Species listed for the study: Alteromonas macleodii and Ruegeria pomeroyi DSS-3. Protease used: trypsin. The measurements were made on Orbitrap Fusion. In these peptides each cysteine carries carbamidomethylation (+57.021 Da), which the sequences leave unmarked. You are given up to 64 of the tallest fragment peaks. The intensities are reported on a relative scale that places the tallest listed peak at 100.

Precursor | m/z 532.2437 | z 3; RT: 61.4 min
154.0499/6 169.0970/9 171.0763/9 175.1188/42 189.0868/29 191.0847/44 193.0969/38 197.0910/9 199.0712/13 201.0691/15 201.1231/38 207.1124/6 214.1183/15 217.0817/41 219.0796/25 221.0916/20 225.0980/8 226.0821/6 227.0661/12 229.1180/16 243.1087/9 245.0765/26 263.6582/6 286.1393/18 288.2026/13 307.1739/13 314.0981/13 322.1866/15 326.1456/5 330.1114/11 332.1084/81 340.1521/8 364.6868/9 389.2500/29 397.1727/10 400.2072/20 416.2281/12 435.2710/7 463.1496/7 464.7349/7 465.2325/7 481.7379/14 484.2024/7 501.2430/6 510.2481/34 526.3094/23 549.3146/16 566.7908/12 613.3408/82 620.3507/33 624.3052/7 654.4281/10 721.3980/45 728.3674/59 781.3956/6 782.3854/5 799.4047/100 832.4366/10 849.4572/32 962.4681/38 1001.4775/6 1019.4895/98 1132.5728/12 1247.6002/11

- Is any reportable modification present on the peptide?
  Negative.

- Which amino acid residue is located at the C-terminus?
  R = arginine.

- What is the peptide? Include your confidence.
  MSEDLGYADSHTIR
Probability correct: 99%

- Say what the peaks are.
  799.40 y7 | 1019.49 y9 | 613.34 y5 | 332.11 SED internal | 728.37 y6 | 191.08 a2 | 175.12 y1 | 217.08 SE internal | 201.12 DL-CO internal | 193.10 GY-CO internal | 962.47 y8 | 510.25 y9²⁺ | 389.25 y3 | 189.09 SE-CO internal | 245.08 ED internal | 219.08 b2 | 526.31 y4 | 400.21 y7²⁺ | 221.09 GY internal | 286.14 DLG internal | 229.12 DL internal | 201.07 b2-H2O | 481.74 y8²⁺ | 314.10 SED-H2O internal | 307.17 y5²⁺ | 199.07 SE-H2O internal | 288.20 y2 | 566.79 y10²⁺ | 227.07 ED-H2O internal | 1132.57 y10 | 1247.60 y11 | 330.11 b3-H2O | 364.69 y6²⁺ | 225.10 SH internal | 463.15 b4 | 624.31 y11²⁺ | 1001.48 y9-H2O | 781.40 y7-H2O | 263.66 y4²⁺ | 501.24 y9-H2O²⁺ | 782.39 y7-NH3 | 326.15 SHT internal

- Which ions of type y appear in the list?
  y1, y2, y3, y4, y5, y6, y7, y8, y9, y10 and y11.

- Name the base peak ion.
  For m/z 799.4047, the assignment is y7: the last 7 residues (ADSHTIR), charge 1+.